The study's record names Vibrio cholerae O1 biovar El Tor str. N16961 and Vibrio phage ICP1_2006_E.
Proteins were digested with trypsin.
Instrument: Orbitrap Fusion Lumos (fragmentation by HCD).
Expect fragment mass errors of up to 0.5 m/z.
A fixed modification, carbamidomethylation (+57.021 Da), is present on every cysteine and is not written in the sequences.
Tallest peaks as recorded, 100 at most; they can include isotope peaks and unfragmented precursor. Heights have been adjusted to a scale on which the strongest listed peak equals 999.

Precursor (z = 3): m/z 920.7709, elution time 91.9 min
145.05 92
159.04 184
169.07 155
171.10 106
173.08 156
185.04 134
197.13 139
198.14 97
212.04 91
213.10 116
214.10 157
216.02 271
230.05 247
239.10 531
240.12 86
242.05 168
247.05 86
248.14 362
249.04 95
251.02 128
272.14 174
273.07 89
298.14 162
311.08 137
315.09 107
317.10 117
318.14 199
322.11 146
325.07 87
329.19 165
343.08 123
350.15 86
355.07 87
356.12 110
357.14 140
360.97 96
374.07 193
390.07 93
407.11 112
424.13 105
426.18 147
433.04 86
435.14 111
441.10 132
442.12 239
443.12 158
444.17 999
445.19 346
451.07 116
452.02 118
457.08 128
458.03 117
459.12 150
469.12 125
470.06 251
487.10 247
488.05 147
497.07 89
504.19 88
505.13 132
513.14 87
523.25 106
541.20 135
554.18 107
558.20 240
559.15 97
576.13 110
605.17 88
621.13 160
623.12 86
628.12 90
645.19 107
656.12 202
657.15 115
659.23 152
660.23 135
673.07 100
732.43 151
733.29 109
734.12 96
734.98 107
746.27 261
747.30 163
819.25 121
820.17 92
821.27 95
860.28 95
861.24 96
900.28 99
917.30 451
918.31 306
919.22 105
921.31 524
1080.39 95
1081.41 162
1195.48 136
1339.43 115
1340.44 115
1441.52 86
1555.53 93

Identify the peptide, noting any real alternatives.
GSDNIWYTAVVNTGSDYGNSTNPVTK (confidence 0.99)

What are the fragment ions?
  248.14 y2
  444.17 y4
  558.20 y5
  659.23 y6
  746.27 y7
  860.28 y8
  917.30 y9
  1080.39 y10
  1195.48 y11
  1339.43 y13
  145.05 b2
  374.07 b4
  487.10 b5
  230.05 y2-H2O
  426.18 y4-H2O
  470.06 b5-NH3
  656.12 b6-NH3
  819.25 b7-NH3
  645.19 a6
  459.12 a5 or y9++
  469.12 b5-H2O or b8++
  541.20 y5-NH3 or y10++
  159.04 imm(W)
  445.19 y4 M+1
  559.15 y5 M+1
  747.30 y7 M+1
  918.31 y9 M+1
  1340.44 y13 M+1

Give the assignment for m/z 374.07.
The m/z 374.07 peak is b4, meaning the first 4 residues (GSDN), charge 1+.

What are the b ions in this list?
b2, b4 and b5.